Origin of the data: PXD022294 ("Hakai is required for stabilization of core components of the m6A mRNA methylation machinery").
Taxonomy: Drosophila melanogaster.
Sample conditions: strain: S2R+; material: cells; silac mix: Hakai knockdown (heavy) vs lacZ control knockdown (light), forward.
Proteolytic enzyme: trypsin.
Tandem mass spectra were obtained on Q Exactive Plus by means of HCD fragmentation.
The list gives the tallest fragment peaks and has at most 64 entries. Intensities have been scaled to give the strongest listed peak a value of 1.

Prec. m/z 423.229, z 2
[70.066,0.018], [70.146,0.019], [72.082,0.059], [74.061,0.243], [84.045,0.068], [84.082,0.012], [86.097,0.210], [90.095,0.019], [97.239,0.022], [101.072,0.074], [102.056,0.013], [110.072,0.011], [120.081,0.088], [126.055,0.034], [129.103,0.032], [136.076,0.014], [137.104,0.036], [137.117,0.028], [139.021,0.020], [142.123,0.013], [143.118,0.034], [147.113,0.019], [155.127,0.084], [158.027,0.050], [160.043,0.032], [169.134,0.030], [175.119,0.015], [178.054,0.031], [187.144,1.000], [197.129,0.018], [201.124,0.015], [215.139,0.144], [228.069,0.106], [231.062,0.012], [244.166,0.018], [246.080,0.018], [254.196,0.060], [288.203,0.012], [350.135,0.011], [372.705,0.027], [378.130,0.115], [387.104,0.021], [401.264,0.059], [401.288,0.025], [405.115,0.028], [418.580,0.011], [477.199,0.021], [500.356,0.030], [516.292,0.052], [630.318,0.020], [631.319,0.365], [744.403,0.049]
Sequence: TLDDFVK[Label:13C(6)15N(2)]
ID confidence: high
Other contenders: nothing close
Mods: a heavy SILAC label on K7
Elemental formula: C32[13C]6H60N6[15N]2O13
Monoisotopic mass: 844.4422 Da
Matched intensity: 74%
Bonds covered: 6 of 6
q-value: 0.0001
Order taken from the database: none
Identified fragments:
[70.066,0.018] ?, [70.146,0.019] ?, [72.082,0.059] imm. V, [74.061,0.243] a1, [84.045,0.068] ?, [84.082,0.012] ?, [86.097,0.210] imm. L/I, [90.095,0.019] ?, [97.239,0.022] ?, [101.072,0.074] ?, [102.056,0.013] ?, [110.072,0.011] ?, [120.081,0.088] imm. F, [126.055,0.034] ?, [129.103,0.032] ?, [136.076,0.014] ?, [137.104,0.036] ?, [137.117,0.028] y1-18, [139.021,0.020] ?, [142.123,0.013] ?, [143.118,0.034] ?, [147.113,0.019] ?, [155.127,0.084] y1, [158.027,0.050] ?, [160.043,0.032] ?, [169.134,0.030] ?, [175.119,0.015] ?, [178.054,0.031] ?, [187.144,1.000] a2, [197.129,0.018] b2-18, [201.124,0.015] ?, [215.139,0.144] b2, [228.069,0.106] ?, [231.062,0.012] internal DD, [244.166,0.018] ?, [246.080,0.018] ?, [254.196,0.060] y2, [288.203,0.012] ?, [350.135,0.011] ?, [372.705,0.027] y6^2, [378.130,0.115] internal DDF, [387.104,0.021] ?, [401.264,0.059] y3, [401.288,0.025] ?, [405.115,0.028] ?, [418.580,0.011] ?, [477.199,0.021] internal DDFV, [500.356,0.030] ?, [516.292,0.052] y4, [630.318,0.020] ?, [631.319,0.365] y5, [744.403,0.049] y6